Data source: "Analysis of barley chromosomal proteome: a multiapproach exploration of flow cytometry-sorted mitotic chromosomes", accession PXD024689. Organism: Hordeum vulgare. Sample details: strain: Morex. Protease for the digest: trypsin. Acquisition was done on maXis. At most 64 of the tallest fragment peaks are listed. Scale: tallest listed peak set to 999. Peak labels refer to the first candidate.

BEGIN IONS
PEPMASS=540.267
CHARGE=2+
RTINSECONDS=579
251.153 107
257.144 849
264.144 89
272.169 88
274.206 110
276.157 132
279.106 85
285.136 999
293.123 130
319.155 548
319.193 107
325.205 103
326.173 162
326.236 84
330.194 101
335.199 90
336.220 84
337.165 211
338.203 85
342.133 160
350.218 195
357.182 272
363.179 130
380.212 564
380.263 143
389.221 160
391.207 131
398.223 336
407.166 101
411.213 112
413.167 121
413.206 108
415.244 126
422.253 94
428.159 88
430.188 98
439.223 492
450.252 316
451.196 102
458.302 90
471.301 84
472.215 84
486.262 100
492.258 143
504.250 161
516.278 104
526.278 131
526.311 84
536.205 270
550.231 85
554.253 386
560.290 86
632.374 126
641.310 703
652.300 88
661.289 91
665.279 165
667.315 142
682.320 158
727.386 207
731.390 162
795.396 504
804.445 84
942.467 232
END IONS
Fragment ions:
257.144,a2+
276.157,y2+
285.136,b2+
357.182,internal IQD
380.212,b3-H2O+
389.221,internal FIQ
398.223,b3+
439.223,y3+
504.250,internal FIQD
526.278,b4+
536.205,internal QDYE
554.253,y4+
641.310,b5+
665.279,y5-NH3+
795.396,y6+
942.467,y7+
Peptide matches: {"HFIQDYEK": "99%"}
Molecular formula: C50H70N12O15; Monoisotopic mass: 1078.5084 Da; Cleavages seen: 6 of 7; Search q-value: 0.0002